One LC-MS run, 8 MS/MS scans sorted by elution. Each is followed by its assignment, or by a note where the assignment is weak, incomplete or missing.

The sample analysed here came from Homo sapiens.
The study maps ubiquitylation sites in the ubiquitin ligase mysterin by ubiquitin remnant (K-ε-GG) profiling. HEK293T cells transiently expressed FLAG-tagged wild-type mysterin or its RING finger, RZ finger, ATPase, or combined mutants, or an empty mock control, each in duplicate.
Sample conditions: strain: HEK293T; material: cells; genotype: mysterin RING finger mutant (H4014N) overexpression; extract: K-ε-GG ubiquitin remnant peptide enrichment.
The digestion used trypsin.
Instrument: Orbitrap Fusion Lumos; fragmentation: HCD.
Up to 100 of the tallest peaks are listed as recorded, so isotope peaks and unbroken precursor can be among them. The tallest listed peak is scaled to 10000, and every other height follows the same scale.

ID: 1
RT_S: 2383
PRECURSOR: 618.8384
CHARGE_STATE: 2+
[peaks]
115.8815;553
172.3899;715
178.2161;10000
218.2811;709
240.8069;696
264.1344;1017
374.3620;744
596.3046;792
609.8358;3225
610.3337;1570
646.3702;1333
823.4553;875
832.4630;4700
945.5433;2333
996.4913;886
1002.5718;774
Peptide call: QYISVK(+114.04)TQR
Confidence: 0.90
Not ruled out: none close
Annotation: {"832.4630": "y6", "609.8358": "parent-H2O 2+", "945.5433": "y7", "610.3337": "parent-H2O 2+ isotope", "646.3702": "y4", "264.1344": "a2"}

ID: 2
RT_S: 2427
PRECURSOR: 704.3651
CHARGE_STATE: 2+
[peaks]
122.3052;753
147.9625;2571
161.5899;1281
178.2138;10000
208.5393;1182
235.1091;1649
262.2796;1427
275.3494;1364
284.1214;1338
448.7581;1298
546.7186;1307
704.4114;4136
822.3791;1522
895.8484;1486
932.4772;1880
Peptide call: YALQSAAGK(+114.04)DAAK
Confidence: 0.55
Not ruled out: YALQSAAGKDAAK(+114.04) (0.05); another sequence or form (0.40)
Localization is not certain.
Annotation for the leading candidate: {"932.4772": "y9", "235.1091": "b2"}

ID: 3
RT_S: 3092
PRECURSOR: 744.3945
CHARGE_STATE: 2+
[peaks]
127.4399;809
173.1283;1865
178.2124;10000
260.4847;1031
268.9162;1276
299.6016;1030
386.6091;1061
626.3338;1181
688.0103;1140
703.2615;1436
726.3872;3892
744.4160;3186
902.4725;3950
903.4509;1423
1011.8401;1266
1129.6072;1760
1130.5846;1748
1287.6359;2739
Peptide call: SIGTGGIQDLK(+114.04)ER
Confidence: 0.60
Not ruled out: another sequence or form (0.40)
Annotation: {"902.4725": "y6", "173.1283": "a2", "1129.6072": "y9"}

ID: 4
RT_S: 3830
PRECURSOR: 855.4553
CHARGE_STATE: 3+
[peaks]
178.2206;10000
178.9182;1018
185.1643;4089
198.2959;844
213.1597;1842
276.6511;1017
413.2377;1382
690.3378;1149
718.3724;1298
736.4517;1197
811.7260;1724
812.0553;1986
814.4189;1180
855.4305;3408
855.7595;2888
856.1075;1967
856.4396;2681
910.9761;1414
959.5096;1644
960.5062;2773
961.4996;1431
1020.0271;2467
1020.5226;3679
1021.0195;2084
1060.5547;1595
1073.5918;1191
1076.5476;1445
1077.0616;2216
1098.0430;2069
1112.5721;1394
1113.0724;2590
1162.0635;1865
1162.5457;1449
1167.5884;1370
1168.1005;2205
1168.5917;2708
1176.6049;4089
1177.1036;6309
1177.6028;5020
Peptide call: LVEALC(+57.02)AEHQINLIK(+114.04)VDDNKK
Confidence: 0.85
Not ruled out: another sequence or form (0.15)
Annotation: {"1177.1036": "y19 2+ isotope", "1177.6028": "y19 2+ 2nd isotope", "185.1643": "a2", "1176.6049": "y19 2+", "1020.5226": "y16 2+ isotope", "960.5062": "y7", "1020.0271": "y16 2+", "1168.1005": "y19-NH3 2+", "1021.0195": "y16 2+ 2nd isotope", "213.1597": "b2", "1076.5476": "y17 2+", "413.2377": "b4", "1167.5884": "y19-H2O 2+", "718.3724": "y6", "1073.5918": "y8"}

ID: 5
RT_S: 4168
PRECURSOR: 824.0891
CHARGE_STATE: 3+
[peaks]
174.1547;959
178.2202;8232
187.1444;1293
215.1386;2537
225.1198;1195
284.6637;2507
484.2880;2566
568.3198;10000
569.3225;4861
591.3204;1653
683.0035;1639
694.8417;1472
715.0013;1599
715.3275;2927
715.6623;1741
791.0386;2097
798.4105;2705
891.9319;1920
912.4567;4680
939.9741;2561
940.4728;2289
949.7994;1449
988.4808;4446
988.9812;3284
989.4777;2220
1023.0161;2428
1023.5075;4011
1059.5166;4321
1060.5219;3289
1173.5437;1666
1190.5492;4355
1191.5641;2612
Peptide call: LQK(+114.04)LLQDNNVMFNTEPPAGAR
Confidence: 0.90
Not ruled out: none close
Annotation: {"568.3198": "y6", "569.3225": "y6 isotope", "912.4567": "y9", "1190.5492": "y11", "1059.5166": "y10", "1060.5219": "y10 isotope", "798.4105": "y8", "484.2880": "b3", "284.6637": "y6 2+", "1173.5437": "y11-NH3", "591.3204": "b9 2+", "225.1198": "b2-NH3"}

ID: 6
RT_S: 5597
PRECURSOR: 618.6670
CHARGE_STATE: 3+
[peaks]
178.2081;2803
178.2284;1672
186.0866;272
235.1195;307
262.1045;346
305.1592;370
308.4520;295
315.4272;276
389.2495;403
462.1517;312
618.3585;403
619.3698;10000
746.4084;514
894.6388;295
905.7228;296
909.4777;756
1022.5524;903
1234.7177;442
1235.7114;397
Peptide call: GMGGAFVLVLYDEIK(+114.04)K
Confidence: 0.40
Not ruled out: GMGGAFVLVLYDELK(+114.04)K (0.40); another sequence or form (0.20)
These differ only by I and L, which have the same mass.
Annotation for the leading candidate: {"1022.5524": "y7", "909.4777": "y6", "746.4084": "y5", "1234.7177": "y9", "389.2495": "y2", "1235.7114": "y9 isotope", "186.0866": "internal-GGA"}

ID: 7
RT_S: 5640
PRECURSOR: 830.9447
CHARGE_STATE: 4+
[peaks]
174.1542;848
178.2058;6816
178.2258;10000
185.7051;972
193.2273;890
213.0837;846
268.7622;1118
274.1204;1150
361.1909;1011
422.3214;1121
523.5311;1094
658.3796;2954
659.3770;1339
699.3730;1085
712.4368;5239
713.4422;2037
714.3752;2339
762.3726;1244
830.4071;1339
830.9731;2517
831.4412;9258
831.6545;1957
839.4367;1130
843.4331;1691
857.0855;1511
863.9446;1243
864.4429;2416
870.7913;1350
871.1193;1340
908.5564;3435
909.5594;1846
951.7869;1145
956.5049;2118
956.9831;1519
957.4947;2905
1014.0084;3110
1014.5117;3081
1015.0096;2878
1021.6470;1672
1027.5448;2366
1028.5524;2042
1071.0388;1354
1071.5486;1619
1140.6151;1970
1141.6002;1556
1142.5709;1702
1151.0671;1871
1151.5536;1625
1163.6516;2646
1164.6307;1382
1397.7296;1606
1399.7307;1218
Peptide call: LK(+114.04)SVGIPVLC(+57.02)LNSVDDVFSPSHAIPIETAK
Confidence: 0.90
Not ruled out: none close
Annotation: {"712.4368": "b6", "908.5564": "b8", "1014.0084": "y19 2+", "1014.5117": "y19 2+ isotope", "658.3796": "y6", "1015.0096": "y19 2+ 2nd isotope", "1163.6516": "y11", "864.4429": "y16 2+ isotope", "1027.5448": "b18-NH3 2+", "713.4422": "b6 isotope", "909.5594": "b8 isotope", "1021.6470": "b9", "1071.5486": "b19-NH3 2+ isotope", "1397.7296": "y13", "956.9831": "y18 2+", "1164.6307": "b10-NH3", "1071.0388": "b19-NH3 2+", "659.3770": "y6 isotope", "863.9446": "y16 2+", "699.3730": "y13 2+"}

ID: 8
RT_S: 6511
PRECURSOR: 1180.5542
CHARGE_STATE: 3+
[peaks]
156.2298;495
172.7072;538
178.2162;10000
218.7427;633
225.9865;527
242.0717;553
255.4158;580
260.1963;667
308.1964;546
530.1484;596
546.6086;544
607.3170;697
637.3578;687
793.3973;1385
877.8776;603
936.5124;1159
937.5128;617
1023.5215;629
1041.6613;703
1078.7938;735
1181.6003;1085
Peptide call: DLQHIWPFM(+15.99)YGDYIAYDC(+57.02)WLGK(+114.04)VYDLK
Confidence: 0.60
Not ruled out: another sequence or form (0.40)
Annotation: {"793.3973": "b6", "936.5124": "y7", "607.3170": "b5", "637.3578": "y5", "260.1963": "y2", "937.5128": "y7 isotope"}